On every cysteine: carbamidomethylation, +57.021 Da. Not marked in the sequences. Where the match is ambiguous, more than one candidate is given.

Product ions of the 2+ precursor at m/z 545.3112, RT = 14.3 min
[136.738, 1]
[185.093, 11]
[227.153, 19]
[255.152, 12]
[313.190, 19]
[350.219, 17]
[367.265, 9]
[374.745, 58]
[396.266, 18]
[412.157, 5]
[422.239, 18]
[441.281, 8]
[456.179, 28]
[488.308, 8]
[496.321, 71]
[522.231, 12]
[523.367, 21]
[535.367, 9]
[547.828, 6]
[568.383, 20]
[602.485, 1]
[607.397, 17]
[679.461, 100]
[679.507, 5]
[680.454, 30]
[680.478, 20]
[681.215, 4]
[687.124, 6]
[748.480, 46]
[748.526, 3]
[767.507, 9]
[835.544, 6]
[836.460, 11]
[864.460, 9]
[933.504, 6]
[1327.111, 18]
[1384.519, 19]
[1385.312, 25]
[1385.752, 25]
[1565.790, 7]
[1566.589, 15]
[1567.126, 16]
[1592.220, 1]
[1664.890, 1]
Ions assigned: 836.460 -> y(7), 933.504 -> y(8) +P, 679.461 -> b(6), 313.190 -> y(3)-98, 441.281 -> y(4)-98, 522.231 -> y(4)-17, 835.544 -> y(8)-98, 350.219 -> b(3)-17, 748.480 -> b(7)-98, 374.745 -> b(7)-98^2+, 496.321 -> precursor-98^2+
Match: RPIAIKS(ph)PK (very high, 99%)
Mods: phosphorylation on S7
Mass error: -2.6 ppm
Bonds covered: 3 of 8
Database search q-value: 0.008
Neutral mass: 1088.608 Da

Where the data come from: This sample is of Homo sapiens origin. The sample was digested using trypsin. Which instrument? autoflex.